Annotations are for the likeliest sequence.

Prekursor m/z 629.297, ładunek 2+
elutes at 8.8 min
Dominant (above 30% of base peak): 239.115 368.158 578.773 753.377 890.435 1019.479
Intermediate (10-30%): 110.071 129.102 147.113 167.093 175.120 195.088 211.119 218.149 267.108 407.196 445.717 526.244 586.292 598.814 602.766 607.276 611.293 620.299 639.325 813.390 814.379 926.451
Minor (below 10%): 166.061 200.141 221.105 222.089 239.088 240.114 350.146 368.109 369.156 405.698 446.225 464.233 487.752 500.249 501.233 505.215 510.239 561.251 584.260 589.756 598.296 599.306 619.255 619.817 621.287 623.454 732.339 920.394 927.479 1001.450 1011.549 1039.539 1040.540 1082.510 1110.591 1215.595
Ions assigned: 110.071 -> imm H, 175.120 -> y1, 211.119 -> a2, 221.105 -> b2-H2O, 239.115 -> b2, 267.108 -> internal HE, 350.146 -> b3-H2O, 368.158 -> b3, 445.717 -> y7++, 501.233 -> y8-H2O++, 505.215 -> b4, 510.239 -> y8++, 526.244 -> y4, 578.773 -> y9++, 619.255 -> b5, 620.299 -> precursor-H2O++, 639.325 -> y5, 732.339 -> b6, 753.377 -> y6, 890.435 -> y7, 920.394 -> b8, 1001.450 -> y8-H2O, 1019.479 -> y8
Sequence: THEHNLGMYR
Conf.: firm
Modifications: none | Molecular formula: C53H80N18O16S | Theoretical neutral mass: 1256.5720 Da | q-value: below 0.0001 | Protein match: 4-hydroxybenzoate decarboxylase subunit C (DEACI_2493, A0A8S0WPC2) | Protein positions: 163-172 | Species: Acididesulfobacillus acetoxydans | Neutral mass: 1256.579 Da

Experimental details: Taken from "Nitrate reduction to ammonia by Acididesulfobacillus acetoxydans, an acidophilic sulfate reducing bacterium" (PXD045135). The sample was taken from Acididesulfobacillus acetoxydans. Sample conditions: strain: DSM 29876; material: cells; medium: anoxic basal medium with glycerol and yeast extract; time: mid-exponential phase; treatment: nitrate as electron acceptor (20 mM nitrate). The proteins had been digested by trypsin. The peptide ions were fragmented by HCD; the mass spectrometer was Orbitrap Exploris 480.